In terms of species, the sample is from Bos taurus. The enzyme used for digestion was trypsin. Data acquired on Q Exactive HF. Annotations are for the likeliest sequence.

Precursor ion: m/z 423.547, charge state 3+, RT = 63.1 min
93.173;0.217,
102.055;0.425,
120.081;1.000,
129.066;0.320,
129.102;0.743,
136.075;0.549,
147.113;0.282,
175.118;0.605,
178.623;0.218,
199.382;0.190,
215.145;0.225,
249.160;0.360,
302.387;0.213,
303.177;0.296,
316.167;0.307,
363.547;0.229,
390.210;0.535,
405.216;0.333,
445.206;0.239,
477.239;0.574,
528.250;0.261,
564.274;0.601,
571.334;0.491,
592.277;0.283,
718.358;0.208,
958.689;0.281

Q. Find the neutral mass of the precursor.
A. 1267.619 Da, i.e. (m/z − 1.00728) × 3.

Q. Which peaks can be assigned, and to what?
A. immonium E = 102.055, immonium F = 120.081, y1 = 175.118, y2 = 303.177, b3 = 316.167, y3 = 390.210, PAFE internal = 445.206, y4 = 477.239, y5 = 564.274, b5 = 592.277

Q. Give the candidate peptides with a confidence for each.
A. FPAFELSSSQR (0.99)

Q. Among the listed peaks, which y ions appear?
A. y1, y2, y3, y4 and y5.

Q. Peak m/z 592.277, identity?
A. Ion b5 is the peak at m/z 592.277: the first 5 residues (FPAFE), charge 1+.